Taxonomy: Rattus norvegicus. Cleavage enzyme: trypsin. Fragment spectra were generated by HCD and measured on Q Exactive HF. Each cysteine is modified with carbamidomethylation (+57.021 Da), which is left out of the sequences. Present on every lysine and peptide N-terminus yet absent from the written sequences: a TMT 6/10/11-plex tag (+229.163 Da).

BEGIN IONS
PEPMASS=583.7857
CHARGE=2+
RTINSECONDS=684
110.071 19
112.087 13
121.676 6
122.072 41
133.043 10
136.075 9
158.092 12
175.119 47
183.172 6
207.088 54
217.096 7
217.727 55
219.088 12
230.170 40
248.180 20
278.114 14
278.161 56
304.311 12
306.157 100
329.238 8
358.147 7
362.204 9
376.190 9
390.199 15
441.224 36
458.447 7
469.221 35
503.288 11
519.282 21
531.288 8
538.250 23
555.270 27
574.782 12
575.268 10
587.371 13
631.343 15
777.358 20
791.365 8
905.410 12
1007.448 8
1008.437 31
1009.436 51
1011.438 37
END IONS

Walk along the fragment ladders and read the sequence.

A precursor at m/z 583.7857 with charge 2+ means a neutral mass of 1165.557 Da.

We read the y series from the C-terminus, starting from water plus a proton (19.018):
y1 175.119: +156.101 = R
y ion 376.190: +201.071 = tentatively N + S, order unknown
y ion 777.358: +401.168 = a stretch that the mass alone does not identify
Final y -> MH+: 389.21 = C(+57.02) with the terminal +229.16

Take a proton (1.007) as the start and read the b series from the N-terminus:
b1 390.199: +389.192 = C(+57.02) with the terminal +229.16
b2 503.288: +113.089 = L/I
b3 631.343: +128.055 = Q
b4 791.365: +160.022 = C(+57.02)
b ion 905.410: +114.045 = a mass that would fit N, or G + G
Mass difference, last b ion to MH+ minus H2O: 243.14 = tentatively R + S, order unknown

Between the cleavages of b 905.410 and y 175.119, by the precursor mass: 87.04 = S

Together the steps give CLQC<114.045>SR, with each open stretch written as its mass. Each L may be isoleucine.

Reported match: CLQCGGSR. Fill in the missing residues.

Gap 114.045 -> GG (114.043)
Peptide mass: 1165.554 Da (calculated).

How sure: 99%
Peaks accounted for: 112.087 = R-NH3 immonium | 133.043 = C(cam) immonium | 158.092 = y1-NH3 | 175.119 = y1 | 230.170 = cleaved tag | 362.204 = a1 | 376.190 = y4 | 390.199 = b1 | 503.288 = b2 | 574.782 = p-H2O^2 | 575.268 = p-NH3^2 | 631.343 = b3 | 777.358 = y7 | 791.365 = b4 | 905.410 = b6